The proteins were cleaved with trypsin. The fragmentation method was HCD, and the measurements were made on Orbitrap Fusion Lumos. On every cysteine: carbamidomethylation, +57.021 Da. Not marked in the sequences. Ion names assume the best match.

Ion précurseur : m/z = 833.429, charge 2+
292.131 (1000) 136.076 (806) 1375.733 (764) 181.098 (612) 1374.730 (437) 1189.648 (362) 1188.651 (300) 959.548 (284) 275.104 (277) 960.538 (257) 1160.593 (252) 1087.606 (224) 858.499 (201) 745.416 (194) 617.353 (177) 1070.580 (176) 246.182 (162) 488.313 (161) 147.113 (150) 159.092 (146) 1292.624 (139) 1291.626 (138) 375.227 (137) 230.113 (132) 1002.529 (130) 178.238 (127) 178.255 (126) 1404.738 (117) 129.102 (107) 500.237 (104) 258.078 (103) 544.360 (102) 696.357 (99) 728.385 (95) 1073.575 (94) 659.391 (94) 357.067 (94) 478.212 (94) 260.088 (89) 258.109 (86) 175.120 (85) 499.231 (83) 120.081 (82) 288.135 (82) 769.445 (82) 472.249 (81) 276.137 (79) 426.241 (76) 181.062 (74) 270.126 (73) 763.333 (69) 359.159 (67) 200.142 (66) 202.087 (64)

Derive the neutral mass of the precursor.
Neutral mass: 1664.843 Da; formula: (m/z − 1.00728) × 2.

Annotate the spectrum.
y(1)-H2O: 129.102
immonium Y: 136.076
y(1): 147.113
immonium W: 159.092
internal TQ: 230.113
y(2): 246.182
internal QE: 258.109
internal WT-H2O: 270.126
b(2)-NH3: 275.104
internal WT: 288.135
b(2): 292.131
y(3): 375.227
b(3): 478.212
y(4): 488.313
internal QELE: 500.237
y(5): 617.353
y(6)-NH3: 728.385
y(6): 745.416
y(7): 858.499
y(8): 959.548
y(9)-NH3: 1070.580
y(9): 1087.606
y(10): 1188.651
y(10) 13C: 1189.648
b(10): 1291.626
b(10) 13C: 1292.624
y(11): 1374.730

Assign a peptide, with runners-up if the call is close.
YQWTQTLQELEVK
Conf.: 99%

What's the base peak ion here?
The ion b(2) gives the peak at m/z 292.131; it corresponds to the first 2 residues (YQ), charge 1+.

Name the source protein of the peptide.
Nuclear migration protein nudC (nud-1, G5EE74), residues 161 to 173.